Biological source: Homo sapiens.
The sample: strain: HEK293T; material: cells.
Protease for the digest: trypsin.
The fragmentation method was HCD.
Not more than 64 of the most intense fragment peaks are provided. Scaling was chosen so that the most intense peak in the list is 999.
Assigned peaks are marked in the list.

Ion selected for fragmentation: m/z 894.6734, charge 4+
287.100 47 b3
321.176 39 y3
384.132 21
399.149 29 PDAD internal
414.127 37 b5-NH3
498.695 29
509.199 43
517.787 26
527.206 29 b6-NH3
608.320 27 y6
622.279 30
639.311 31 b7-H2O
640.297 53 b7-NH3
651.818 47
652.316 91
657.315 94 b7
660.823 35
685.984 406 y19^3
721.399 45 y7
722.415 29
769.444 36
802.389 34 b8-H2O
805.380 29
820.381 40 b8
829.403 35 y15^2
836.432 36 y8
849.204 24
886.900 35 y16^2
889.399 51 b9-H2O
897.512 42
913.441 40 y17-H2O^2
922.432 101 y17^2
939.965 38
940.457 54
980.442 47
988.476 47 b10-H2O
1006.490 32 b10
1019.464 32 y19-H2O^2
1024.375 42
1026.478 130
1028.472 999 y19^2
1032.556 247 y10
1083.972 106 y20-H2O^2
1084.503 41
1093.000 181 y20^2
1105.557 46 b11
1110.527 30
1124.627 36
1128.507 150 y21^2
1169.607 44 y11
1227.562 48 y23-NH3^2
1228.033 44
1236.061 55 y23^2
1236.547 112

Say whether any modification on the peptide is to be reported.
No modifications to list.

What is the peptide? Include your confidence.
1. NGDGSLLYSVVNTAEPDADEEETHPVDLSSLSSK: almost certain

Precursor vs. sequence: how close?
Against the calculated m/z of 894.6681, the error is +5.9 ppm.